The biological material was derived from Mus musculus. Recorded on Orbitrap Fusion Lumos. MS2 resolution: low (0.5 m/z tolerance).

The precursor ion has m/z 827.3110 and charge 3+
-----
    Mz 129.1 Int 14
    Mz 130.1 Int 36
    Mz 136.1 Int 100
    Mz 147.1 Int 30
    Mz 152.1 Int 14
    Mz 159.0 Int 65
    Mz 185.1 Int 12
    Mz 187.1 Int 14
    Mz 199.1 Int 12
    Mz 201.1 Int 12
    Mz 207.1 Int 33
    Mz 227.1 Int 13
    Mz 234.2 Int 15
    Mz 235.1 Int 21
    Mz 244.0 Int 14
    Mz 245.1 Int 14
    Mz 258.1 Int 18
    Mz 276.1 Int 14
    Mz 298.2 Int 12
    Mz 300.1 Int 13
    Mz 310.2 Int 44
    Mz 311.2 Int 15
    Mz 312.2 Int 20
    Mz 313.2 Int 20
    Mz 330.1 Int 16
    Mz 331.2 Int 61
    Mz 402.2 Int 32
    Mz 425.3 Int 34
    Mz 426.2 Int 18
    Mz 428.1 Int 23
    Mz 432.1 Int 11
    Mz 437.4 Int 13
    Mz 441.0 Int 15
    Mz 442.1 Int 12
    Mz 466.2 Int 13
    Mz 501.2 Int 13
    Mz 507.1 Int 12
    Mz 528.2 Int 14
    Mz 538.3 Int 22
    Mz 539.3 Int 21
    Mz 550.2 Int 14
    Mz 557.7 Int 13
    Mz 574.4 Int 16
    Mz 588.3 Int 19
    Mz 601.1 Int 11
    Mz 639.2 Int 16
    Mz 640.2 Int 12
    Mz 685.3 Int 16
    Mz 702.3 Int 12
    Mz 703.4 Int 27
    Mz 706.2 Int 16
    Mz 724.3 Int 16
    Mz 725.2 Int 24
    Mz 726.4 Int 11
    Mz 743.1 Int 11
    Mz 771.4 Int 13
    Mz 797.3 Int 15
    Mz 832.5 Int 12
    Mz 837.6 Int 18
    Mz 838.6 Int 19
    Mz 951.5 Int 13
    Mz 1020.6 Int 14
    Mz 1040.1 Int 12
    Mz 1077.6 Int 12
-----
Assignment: SFFTDGS(ph)LDS(ph)WGTSEDADAPSK - 40%; or SFFT(ph)DGSLDS(ph)WGTSEDADAPSK - 35%; or SFFT(ph)DGS(ph)LDSWGTSEDADAPSK - 10%
Same sequence; the site is what is uncertain.
Neutral mass: 2478.911 Da
Interpreted peaks for the leading candidate:
129.1: y1-H2O+
130.1: y1-NH3+
147.1: y1+
159.0: imm(W)
207.1: a2+
234.2: y2+
235.1: b2+
331.2: y3+
402.2: y4+
588.3: y6+
685.3: y7-H2O+
702.3: b11++
703.4: y7+
724.3: b7-H3PO4+ or y14-H3PO4++
832.5: y8+
1020.6: y10+
1040.1: b18++
1077.6: y11+